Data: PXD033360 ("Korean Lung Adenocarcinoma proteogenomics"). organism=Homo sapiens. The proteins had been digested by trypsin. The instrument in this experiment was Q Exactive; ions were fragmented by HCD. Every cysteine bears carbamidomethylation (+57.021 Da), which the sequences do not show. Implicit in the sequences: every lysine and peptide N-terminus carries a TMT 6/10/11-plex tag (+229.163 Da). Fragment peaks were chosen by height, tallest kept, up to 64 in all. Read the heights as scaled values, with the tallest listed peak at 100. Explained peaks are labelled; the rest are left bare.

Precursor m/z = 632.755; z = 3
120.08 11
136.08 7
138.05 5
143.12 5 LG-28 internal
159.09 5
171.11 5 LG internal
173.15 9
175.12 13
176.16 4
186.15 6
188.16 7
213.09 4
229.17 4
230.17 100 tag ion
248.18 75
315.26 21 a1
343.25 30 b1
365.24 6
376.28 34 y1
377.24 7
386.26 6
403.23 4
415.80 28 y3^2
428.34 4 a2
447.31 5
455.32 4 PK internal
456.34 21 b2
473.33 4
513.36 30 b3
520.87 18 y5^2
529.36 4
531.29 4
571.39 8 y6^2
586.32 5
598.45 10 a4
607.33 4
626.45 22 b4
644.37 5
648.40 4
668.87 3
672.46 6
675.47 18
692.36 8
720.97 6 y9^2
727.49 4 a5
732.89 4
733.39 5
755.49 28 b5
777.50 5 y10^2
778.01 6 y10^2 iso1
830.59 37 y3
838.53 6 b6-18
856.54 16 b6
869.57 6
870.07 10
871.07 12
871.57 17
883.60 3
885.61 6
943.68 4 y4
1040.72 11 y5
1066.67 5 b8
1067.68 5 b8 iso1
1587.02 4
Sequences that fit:
  LLGIETPLPKK [99%]
Chemical formula: C81[13C]12H161N16[15N]3O21
Calculated monoisotopic mass: 1895.2428 Da
Bond coverage: 9 of 10
Organism: Homo sapiens